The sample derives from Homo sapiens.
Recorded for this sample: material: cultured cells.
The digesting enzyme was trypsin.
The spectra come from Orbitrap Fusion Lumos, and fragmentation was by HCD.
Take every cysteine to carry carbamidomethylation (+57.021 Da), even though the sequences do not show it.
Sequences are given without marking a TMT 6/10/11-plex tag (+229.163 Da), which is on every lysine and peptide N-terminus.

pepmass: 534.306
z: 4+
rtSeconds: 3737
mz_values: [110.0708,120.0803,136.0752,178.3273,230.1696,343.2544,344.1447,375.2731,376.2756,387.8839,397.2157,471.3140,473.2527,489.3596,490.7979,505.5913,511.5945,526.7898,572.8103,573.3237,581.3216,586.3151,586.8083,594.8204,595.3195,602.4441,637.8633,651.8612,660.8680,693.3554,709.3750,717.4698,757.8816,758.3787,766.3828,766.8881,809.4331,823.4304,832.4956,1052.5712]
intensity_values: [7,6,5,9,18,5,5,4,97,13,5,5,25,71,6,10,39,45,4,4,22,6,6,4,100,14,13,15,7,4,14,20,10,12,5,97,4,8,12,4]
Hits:
#1 LQYFRDHIN(deam)DIIK: almost certain
Molecular formula: C93[13C]8H158N22[15N]2O26; Calculated mass: 2133.1988 Da; Cleavages seen: 9 of 12; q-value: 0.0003; Protein: Ras GTPase-activating-like protein IQGAP1 (IQGAP1, P46940); Position in protein: 829-841; Species: Homo sapiens; Measured neutral mass: 2133.195 Da; Stretches of unproven order: Y3-D6
Assignments: H immonium (110.07) | F immonium (120.08) | Y immonium (136.08) | tag ion (230.17) | b1 (343.25) | int(IN(deam)D) (344.14) | y1 (376.28) | b7+++ (397.22) | b2 (471.31) | b9+++ (473.25) | y2 (489.36) | b10+++ (511.59) | b6++ (526.79) | b7-H2O++ (586.32) | b7-NH3++ (586.81) | b7++ (595.32) | y3 (602.44) | b8++ (651.86) | b9++ (709.38) | y4 (717.47) | b10-H2O++ (757.88) | b10-NH3++ (758.38) | b10++ (766.89) | b11++ (823.43) | y5 (832.50) | b6 (1052.57)